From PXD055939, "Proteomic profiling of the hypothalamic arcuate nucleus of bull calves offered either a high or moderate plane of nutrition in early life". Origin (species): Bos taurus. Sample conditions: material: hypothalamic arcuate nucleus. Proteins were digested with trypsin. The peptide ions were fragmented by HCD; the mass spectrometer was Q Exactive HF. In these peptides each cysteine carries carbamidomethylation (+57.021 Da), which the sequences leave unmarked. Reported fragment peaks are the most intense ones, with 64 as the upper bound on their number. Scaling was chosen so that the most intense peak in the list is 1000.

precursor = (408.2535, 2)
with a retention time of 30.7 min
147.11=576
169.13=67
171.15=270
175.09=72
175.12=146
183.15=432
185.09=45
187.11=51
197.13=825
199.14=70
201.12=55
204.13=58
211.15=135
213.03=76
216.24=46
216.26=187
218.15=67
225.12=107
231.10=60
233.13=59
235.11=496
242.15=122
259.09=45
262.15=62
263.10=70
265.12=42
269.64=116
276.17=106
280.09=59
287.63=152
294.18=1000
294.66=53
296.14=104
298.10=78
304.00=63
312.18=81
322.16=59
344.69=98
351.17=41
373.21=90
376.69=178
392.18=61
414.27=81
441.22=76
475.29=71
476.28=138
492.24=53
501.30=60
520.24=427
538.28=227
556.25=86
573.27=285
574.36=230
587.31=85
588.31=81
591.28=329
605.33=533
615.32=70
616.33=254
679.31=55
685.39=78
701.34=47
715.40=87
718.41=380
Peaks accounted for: {"147.11": "y1", "574.36": "y6", "242.15": "b2", "225.12": "b2-NH3", "685.39": "y7-NH3", "475.29": "y5", "218.15": "y2", "201.12": "y2-NH3"}
Proposed sequence: LQVASVAK - 90%
Mass error: +1.5 ppm; Explained intensity: 13%; Precursor neutral mass: 814.492 Da; Residues the ladder does not order: L1-Q2, A4-V6